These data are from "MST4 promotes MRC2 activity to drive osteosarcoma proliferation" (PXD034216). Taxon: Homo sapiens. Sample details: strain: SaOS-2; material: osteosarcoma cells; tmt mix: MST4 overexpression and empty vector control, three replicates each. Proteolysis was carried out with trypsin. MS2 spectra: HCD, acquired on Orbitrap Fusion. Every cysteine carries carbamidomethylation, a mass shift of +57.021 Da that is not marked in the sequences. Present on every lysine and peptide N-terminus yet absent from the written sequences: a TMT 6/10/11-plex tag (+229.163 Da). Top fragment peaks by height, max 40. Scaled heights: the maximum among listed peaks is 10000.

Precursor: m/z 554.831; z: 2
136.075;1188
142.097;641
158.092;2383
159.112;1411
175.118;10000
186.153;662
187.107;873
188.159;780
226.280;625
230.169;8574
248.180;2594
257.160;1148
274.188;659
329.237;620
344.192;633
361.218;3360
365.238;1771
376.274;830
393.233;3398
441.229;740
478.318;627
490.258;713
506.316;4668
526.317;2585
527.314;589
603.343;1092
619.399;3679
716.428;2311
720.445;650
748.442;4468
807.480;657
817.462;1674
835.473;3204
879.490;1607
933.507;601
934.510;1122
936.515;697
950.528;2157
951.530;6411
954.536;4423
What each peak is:
175.118  y(1) +R
274.188  y(2) +V
361.218  y(3) +S
490.258  y(4) +E
603.343  y(5) +I
716.428  y(6) +L
393.233  b(1) +Y
506.316  b(2) +L
619.399  b(3) +I
748.442  b(4) +E
835.473  b(5) +S
158.092  y(1)-NH3
257.160  y(2)-NH3
344.192  y(3)-NH3
817.462  b(5)-H2O
365.238  a(1)
478.318  a(2)
720.445  a(4)
807.480  a(5)
159.112  internal-SV-CO
187.107  internal-SV
136.075  imm. Y
230.169  cleaved tag
Peptide candidates:
1. YLIESVR (prob. 0.99)
Calculated mass: 1107.6491 Da; Intensity explained: 68%; Bonds covered: 6 of 6; From protein: Progesterone-induced-blocking factor 1 (PIBF1, Q8WXW3); Residues: 628-634; Precursor neutral mass: 1107.647 Da